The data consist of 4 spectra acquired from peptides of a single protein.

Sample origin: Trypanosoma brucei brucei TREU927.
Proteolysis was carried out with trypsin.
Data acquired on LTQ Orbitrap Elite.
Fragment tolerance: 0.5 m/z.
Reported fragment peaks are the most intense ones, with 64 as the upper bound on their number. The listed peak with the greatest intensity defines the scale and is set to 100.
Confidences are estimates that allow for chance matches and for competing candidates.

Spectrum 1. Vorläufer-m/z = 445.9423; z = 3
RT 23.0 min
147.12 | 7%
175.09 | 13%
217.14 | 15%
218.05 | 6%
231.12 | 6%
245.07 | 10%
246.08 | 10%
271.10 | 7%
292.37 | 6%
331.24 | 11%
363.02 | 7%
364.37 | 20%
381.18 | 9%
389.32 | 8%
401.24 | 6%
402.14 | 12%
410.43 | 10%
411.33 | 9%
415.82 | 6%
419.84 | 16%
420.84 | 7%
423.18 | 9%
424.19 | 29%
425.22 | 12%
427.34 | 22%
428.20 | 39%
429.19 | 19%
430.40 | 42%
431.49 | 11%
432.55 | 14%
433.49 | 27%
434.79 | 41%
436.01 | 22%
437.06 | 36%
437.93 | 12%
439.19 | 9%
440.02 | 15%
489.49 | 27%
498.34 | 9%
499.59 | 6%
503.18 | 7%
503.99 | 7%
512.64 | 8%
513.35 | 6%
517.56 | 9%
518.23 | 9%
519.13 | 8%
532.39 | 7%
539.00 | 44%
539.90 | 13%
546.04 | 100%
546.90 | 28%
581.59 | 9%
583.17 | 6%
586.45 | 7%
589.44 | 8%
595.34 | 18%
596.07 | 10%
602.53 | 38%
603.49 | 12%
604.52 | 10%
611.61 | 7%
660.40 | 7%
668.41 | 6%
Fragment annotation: 147.12 y1; 331.24 y3; 419.84 y8^2+; 498.34 b4; 539.00 b10^2+; 595.34 b11^2+
Peptide call: LRVEIGSHIALK
ID confidence: almost certain
Other contenders: none in contention

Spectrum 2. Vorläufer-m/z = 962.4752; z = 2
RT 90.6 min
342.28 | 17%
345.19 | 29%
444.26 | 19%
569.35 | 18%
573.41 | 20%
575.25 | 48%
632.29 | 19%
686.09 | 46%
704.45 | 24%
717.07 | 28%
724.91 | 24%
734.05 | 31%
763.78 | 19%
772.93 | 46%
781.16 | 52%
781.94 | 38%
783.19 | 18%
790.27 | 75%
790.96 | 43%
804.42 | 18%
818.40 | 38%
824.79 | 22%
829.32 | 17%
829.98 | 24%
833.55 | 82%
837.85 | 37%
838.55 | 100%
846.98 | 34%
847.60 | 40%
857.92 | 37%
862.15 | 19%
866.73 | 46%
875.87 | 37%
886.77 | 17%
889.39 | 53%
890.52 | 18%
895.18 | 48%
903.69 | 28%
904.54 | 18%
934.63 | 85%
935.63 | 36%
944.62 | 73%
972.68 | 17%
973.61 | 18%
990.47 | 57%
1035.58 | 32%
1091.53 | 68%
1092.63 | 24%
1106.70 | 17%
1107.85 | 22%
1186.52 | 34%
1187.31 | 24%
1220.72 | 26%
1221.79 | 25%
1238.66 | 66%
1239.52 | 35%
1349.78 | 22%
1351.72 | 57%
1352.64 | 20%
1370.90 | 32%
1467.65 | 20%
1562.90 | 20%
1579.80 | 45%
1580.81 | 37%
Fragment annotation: 573.41 y6; 833.55 y8; 934.63 y9; 1035.58 y10; 1106.70 y11; 1220.72 y12; 1349.78 y13; 444.26 b4; 575.25 b5; 704.45 b6; 818.40 b7; 889.39 b8; 990.47 b9; 1091.53 b10; 1238.66 b11; 1351.72 b12; 734.05 b13^2+; 1579.80 b14; 846.98 b15^2+; 345.19 a3 or y4; 890.52 b8 M+1; 935.63 y9 M+1; 1092.63 b10 M+1; 1221.79 y12 M+1; 1239.52 b11 M+1; 1352.64 b12 M+1; 1580.81 b14 M+1
Peptide call: DKEAMENATTFLDLLGGV
ID confidence: almost certain
Other contenders: none in contention

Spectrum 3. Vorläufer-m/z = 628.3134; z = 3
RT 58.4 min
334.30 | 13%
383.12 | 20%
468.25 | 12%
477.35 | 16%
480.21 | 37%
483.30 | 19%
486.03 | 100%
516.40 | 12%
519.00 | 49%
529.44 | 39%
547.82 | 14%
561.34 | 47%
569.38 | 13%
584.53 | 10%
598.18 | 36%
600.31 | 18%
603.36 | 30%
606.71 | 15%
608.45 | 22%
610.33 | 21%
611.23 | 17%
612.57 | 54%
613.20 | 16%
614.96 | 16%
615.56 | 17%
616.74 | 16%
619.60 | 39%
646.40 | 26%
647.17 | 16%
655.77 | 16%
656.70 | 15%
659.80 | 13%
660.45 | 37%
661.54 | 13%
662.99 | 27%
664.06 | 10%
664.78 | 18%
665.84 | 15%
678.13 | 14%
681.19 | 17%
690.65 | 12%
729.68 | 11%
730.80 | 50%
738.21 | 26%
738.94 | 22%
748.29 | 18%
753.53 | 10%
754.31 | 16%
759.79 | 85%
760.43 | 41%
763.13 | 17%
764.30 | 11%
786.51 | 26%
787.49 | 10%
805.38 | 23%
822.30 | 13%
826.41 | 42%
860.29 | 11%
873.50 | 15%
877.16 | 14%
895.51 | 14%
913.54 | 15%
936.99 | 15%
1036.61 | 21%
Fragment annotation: 561.34 y5; 660.45 y6; 873.50 y8; 486.03 y9^2+; 529.44 y10^2+; 805.38 y14^2+; 826.41 b6; 913.54 b7; 612.57 b10^2+; 690.65 b12^2+; 661.54 y6 M+1
Peptide call: IC[+57.0215]EIFYSPNVVGELDK
ID confidence: almost certain
Other contenders: none in contention

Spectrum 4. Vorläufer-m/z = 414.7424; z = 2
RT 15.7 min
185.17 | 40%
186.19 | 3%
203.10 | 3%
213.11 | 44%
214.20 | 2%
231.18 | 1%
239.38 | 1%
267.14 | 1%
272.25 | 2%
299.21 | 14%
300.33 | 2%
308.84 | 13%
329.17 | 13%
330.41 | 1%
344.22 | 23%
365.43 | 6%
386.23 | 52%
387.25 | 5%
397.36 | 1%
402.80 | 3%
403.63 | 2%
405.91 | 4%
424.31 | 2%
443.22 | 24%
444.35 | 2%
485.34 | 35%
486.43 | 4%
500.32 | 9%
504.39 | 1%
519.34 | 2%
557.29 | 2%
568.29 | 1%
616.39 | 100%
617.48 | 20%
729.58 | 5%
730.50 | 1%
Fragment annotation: 272.25 y2; 329.17 y3; 386.23 y4; 485.34 y5; 616.39 y6; 308.84 y6^2+; 365.43 y7^2+; 213.11 b2; 344.22 b3; 443.22 b4; 500.32 b5; 557.29 b6; 185.17 a2; 405.91 precursor-H2O^2+; 387.25 y4 M+1; 444.35 b4 M+1; 486.43 y5 M+1; 617.48 y6 M+1
Peptide call: VLMVGGPR
ID confidence: almost certain
Other contenders: none in contention

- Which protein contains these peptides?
  Large ribosomal subunit protein bL21m (Tb07.5F10.440, Q57UP4).

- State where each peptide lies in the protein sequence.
  LRVEIGSHIALK (51-62), VLMVGGPR (64-71), ICEIFYSPNVVGELDK (124-139), DKEAMENATTFLDLLGGV (171-188).

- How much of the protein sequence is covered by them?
  Coverage 29% (54/188 residues).